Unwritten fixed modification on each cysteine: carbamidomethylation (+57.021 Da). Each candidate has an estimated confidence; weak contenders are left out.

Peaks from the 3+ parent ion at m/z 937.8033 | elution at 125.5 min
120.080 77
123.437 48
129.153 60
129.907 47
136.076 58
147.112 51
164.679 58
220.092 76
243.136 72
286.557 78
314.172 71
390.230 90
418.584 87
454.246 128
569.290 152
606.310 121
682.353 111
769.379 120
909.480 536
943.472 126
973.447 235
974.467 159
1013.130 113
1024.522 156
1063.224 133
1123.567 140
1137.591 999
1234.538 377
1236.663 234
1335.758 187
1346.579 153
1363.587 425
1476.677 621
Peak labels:
| m/z | ion |
|---|---|
| 120.080 | Imm-F |
| 136.076 | Imm-Y |
| 147.112 | y1 |
| 314.172 | internal DVV |
| 390.230 | y3 |
| 569.290 | b9++ |
| 606.310 | y5 |
| 682.353 | b5 |
| 769.379 | y6 |
| 909.480 | b7 |
| 973.447 | y8 |
| 1137.591 | b9 |
| 1234.538 | y10 |
| 1236.663 | b10 |
| 1346.579 | y11-NH3 |
| 1363.587 | y11 |
| 1476.677 | y12 |
Proposed peptide: (ac)-LPWKDLNIDVVLECTGFYTDKDK
Chance of being right: 85%
Also possible: anything else, 15%
Modifications: acetylation on the N-terminus | Monoisotopic mass: 2810.3837 Da | Precursor error: +1.6 ppm | Bond coverage: 12 of 22 | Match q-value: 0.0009 | Measured neutral mass: 2810.388 Da

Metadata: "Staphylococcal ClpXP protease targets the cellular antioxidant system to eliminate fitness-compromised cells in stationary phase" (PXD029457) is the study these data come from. Material from Staphylococcus aureus was analysed. The sample was digested using trypsin. These spectra were measured on Orbitrap Fusion Lumos.